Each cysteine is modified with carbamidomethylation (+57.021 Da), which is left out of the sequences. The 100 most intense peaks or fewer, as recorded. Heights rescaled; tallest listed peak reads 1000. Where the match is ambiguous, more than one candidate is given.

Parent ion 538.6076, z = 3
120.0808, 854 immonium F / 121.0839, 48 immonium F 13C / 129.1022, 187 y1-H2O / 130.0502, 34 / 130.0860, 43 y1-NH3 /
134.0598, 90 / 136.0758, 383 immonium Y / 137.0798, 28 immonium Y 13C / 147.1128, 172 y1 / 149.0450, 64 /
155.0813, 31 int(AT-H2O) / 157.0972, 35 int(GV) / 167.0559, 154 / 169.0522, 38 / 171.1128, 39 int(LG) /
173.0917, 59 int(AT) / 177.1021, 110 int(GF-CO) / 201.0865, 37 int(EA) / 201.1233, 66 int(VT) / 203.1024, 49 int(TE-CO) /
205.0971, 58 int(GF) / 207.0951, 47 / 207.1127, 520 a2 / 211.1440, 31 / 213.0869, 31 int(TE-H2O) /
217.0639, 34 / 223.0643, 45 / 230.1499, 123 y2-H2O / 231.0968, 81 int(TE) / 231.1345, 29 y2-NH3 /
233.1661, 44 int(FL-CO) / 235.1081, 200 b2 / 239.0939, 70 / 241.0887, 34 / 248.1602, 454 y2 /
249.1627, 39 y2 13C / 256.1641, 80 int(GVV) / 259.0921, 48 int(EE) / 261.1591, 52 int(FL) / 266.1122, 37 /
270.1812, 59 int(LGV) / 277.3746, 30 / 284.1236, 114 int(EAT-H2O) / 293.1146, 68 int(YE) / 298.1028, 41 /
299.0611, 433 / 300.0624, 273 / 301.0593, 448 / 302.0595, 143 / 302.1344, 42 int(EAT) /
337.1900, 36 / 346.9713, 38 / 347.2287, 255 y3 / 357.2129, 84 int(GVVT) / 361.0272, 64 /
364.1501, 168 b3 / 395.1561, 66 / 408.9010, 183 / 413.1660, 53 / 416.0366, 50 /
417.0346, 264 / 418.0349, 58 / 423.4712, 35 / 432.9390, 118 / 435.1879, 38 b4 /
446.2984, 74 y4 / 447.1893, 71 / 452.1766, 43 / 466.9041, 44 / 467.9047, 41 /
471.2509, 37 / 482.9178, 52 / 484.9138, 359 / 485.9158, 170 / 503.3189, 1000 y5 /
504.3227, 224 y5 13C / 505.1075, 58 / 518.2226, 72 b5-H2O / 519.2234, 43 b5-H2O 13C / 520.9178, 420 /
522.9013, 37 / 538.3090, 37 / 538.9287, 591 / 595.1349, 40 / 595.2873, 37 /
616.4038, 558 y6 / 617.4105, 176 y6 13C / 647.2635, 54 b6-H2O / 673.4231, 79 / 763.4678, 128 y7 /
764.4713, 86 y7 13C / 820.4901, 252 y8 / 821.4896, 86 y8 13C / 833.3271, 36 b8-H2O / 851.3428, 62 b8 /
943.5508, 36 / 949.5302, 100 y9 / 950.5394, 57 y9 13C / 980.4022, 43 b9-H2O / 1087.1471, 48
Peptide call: AYEATEEGFLGVVTK
Confidence: 99%
Formula: C73H112N16O25 | Error: +1.6 ppm | Share of listed intensity explained: 60% | Cleavages seen: 12 of 14 | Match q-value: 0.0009 | Stretches of unproven order: A1-Y2, T5-E6

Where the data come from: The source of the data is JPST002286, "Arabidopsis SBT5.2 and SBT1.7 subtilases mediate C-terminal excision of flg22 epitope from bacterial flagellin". Digested with trypsin. Acquisition: HCD on Q Exactive.